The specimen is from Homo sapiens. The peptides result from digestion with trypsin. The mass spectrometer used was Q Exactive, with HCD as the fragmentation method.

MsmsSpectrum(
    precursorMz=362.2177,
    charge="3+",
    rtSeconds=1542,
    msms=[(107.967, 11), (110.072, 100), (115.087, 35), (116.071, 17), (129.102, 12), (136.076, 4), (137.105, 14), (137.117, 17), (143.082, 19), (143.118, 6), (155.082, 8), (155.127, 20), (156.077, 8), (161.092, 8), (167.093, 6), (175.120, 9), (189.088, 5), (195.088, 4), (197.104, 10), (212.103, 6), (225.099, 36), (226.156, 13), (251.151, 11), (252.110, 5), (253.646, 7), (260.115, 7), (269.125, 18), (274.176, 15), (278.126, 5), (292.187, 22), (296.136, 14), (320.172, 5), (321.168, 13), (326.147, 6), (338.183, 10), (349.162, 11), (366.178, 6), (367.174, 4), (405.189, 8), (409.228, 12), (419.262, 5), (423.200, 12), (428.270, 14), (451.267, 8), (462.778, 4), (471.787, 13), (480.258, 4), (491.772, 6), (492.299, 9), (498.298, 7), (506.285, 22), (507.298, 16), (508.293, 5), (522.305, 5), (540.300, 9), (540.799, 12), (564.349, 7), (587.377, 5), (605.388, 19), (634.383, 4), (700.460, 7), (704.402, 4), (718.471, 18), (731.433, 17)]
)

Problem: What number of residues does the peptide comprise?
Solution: Peptide length = 10 residues.

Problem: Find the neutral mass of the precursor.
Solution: 1083.631 Da. Working: subtract the proton mass 1.00728 from the m/z, then multiply by 3.

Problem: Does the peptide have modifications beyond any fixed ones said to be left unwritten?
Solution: Yes. The peptide carries the following: a heavy SILAC label on K10.

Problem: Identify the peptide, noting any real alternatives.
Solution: AASHLLSIHK(+8) (prob. 99%)

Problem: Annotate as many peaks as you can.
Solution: 110.072 = imm H | 115.087 = a2 | 137.117 = y1-H2O | 143.082 = b2 | 155.127 = y1 | 197.104 = SH-CO internal | 212.103 = b3-H2O | 225.099 = SH internal | 251.151 = HL internal | 274.176 = y2-H2O | 278.126 = ASH-H2O internal | 292.187 = y2 | 296.136 = ASH internal | 320.172 = SHL-H2O internal | 338.183 = SHL internal | 349.162 = b4-H2O | 367.174 = b4 | 419.262 = y7-H2O^2 | 428.270 = y7^2 | 451.267 = SHLL internal | 462.778 = y8-H2O^2 | 471.787 = y8^2 | 480.258 = b5 | 492.299 = y4 | 498.298 = y9-H2O^2 | 587.377 = y5-H2O | 605.388 = y5 | 700.460 = y6-H2O | 718.471 = y6

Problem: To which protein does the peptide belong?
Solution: Gem-associated protein 5 (GEMIN5, Q8TEQ6), residues 981 to 990.